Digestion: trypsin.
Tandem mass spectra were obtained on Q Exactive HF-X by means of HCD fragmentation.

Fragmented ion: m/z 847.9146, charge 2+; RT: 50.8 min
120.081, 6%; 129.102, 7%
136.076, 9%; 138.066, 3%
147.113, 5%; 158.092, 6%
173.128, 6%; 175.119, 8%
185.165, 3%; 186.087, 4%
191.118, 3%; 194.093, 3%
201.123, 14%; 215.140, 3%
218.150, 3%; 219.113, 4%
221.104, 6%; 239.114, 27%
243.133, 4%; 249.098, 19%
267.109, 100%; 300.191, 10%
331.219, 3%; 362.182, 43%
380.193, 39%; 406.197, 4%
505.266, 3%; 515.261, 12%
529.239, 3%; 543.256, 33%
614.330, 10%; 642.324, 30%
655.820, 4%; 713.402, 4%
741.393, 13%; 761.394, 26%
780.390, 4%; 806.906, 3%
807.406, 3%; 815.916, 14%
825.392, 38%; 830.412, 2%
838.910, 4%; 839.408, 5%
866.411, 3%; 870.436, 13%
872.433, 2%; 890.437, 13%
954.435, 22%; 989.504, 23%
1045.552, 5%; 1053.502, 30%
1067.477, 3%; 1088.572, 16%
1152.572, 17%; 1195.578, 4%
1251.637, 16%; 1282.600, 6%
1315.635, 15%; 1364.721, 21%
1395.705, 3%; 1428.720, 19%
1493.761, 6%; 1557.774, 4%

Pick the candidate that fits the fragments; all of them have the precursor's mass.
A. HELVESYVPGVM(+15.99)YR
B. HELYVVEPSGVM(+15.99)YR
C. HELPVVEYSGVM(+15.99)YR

HELYVVEPSGVM(+15.99)YR, option B. Count of matched b and y ions: 6 for A, 14 for B and 6 for C.

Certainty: confident, 99%
Explained peaks: 175.119 -> y1; 825.392 -> y7; 954.435 -> y8; 1053.502 -> y9; 1152.572 -> y10; 1315.635 -> y11; 1428.720 -> y12; 1557.774 -> y13; 267.109 -> b2; 380.193 -> b3; 543.256 -> b4; 642.324 -> b5; 741.393 -> b6; 870.436 -> b7; 158.092 -> y1-NH3; 761.394 -> y7-CH4SO; 890.437 -> y8-CH4SO; 989.504 -> y9-CH4SO; 1088.572 -> y10-CH4SO; 1251.637 -> y11-CH4SO; 1364.721 -> y12-CH4SO; 1493.761 -> y13-CH4SO; 249.098 -> b2-H2O; 362.182 -> b3-H2O; 239.114 -> a2; 515.261 -> a4; 614.330 -> a5; 713.402 -> a6; 815.916 -> precursor-CH4SO++; 838.910 -> precursor-H2O++; 839.408 -> precursor-NH3++; 215.140 -> EL-CO internal; 243.133 -> EL internal; 406.197 -> ELY internal; 505.266 -> ELYV internal; 136.076 -> imm Y